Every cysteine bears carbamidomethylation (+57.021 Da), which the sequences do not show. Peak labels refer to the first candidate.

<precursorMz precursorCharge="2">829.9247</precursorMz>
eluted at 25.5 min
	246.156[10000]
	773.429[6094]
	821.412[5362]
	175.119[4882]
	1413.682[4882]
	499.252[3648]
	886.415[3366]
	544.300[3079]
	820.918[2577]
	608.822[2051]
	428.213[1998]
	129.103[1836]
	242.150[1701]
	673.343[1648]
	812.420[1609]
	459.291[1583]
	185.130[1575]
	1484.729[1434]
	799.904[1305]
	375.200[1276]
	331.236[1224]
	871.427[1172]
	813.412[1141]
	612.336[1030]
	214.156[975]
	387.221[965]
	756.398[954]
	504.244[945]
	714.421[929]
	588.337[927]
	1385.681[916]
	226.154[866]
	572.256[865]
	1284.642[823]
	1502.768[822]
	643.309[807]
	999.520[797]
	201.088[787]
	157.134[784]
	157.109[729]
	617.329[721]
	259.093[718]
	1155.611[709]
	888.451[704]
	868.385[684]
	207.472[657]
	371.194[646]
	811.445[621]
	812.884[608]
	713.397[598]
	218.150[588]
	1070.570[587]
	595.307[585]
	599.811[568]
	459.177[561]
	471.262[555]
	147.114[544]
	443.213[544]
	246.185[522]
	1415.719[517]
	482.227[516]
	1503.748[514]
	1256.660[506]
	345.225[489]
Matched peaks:
y_1-18: 157.109
a_2: 157.134
y_1: 175.119
b_2: 185.130
internal AE: 201.088
y_2: 246.156
internal EE: 259.093
y_3: 375.200
b_4: 443.213
internal AEEE: 459.177
y_4: 504.244
y_9(2+): 544.300
b_5: 572.256
y_10-18(2+): 599.811
y_10(2+): 608.822
y_5-17: 643.309
y_11(2+): 673.343
y_6-17: 756.398
y_6: 773.429
p-18(2+): 820.918
p-17(2+): 821.412
y_7-17: 871.427
b_8: 886.415
y_7: 888.451
y_8-17: 999.520
y_9-17: 1070.570
b_10: 1155.611
a_11: 1256.660
b_11: 1284.642
b_12: 1413.682
b_13: 1484.729
Best match: LAEEEAKDLREEAR, confident, 99%
PTMs: none | Chemical formula: C68H115N21O27 | Calculated monoisotopic mass: 1657.8271 Da | Precursor mass error: +4.7 ppm | Protein's organism: Streptomyces peucetius | Precursor neutral mass: 1657.835 Da

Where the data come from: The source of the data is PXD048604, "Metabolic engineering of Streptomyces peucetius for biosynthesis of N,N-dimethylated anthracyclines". The sample was sourced from Streptomyces peucetius subsp. caesius. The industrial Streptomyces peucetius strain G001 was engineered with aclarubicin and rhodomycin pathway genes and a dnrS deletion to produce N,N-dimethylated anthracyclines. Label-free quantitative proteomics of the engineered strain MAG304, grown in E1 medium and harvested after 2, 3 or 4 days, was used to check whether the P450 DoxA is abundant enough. The protease here was trypsin. Spectra were recorded on Q Exactive HF using HCD fragmentation.